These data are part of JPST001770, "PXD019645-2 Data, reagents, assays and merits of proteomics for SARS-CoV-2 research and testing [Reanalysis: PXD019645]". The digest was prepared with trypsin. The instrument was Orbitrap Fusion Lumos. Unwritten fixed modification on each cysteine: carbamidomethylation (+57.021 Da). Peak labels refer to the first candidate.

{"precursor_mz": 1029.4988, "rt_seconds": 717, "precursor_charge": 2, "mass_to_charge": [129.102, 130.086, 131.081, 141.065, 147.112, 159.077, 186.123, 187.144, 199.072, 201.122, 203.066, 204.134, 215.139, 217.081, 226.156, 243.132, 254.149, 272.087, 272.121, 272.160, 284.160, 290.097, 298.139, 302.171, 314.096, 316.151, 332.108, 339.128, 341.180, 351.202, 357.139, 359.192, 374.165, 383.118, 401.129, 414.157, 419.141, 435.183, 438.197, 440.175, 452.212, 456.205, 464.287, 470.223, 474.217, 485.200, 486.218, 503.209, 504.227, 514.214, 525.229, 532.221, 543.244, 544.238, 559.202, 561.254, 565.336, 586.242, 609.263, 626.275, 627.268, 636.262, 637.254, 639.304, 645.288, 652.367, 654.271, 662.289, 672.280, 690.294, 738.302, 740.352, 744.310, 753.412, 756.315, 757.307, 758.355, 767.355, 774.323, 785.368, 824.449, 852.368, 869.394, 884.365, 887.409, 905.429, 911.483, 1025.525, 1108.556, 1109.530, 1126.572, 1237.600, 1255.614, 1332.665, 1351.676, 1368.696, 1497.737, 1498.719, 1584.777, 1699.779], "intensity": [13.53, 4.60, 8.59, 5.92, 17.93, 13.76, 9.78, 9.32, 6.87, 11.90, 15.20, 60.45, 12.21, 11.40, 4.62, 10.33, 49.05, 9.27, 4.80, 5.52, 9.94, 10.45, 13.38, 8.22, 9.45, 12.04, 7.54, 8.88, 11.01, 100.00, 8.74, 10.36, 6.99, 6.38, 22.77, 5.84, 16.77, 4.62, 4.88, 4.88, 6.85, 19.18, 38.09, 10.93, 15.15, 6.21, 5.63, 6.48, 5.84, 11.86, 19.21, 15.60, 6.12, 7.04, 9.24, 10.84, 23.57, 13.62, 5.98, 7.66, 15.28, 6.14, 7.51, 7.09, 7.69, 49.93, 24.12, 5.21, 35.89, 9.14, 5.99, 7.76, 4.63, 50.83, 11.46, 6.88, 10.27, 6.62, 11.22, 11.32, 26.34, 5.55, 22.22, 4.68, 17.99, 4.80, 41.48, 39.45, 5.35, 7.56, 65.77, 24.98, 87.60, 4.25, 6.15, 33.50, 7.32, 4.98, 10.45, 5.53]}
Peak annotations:
* 129.102 = y1-H2O
* 130.086 = y1-NH3
* 131.081 = a2
* 141.065 = b2-H2O
* 147.112 = y1
* 159.077 = b2
* 186.123 = y2-H2O
* 187.144 = int(TL-CO)
* 199.072 = int(SE-H2O)
* 201.122 = int(LS)
* 203.066 = int(SD)
* 204.134 = y2
* 215.139 = int(TL)
* 217.081 = int(SE)
* 243.132 = int(EI)
* 254.149 = b3-H2O
* 272.087 = int(SDS-H2O)
* 272.160 = b3
* 284.160 = int(TLS-H2O)
* 290.097 = int(SDS)
* 298.139 = int(LSD-H2O)
* 302.171 = int(TLS)
* 314.096 = int(DSE-H2O)
* 316.151 = int(LSD)
* 332.108 = int(DSE)
* 341.180 = b4-H2O
* 351.202 = y3
* 359.192 = b4
* 374.165 = int(TNSA)
* 419.141 = int(SDSE)
* 456.205 = b5-H2O
* 464.287 = y4
* 474.217 = b5
* 543.244 = b6-H2O
* 561.254 = b6
* 565.336 = y5
* 652.367 = y6
* 672.280 = b7-H2O
* 690.294 = b7
* 753.412 = y7
* 785.368 = b8-H2O
* 824.449 = y8
* 911.483 = y9
* 1025.525 = y10
* 1108.556 = y11-H2O
* 1126.572 = y11
* 1237.600 = y12-H2O
* 1255.614 = y12
* 1351.676 = y13-NH3
* 1368.696 = y13
* 1497.737 = y14
* 1584.777 = y15
Suggested sequence: GTLSDSEIETNSATSTIFGK, probability 99%
Calculated monoisotopic mass: 2056.9801 Da; Measured neutral mass: 2056.983 Da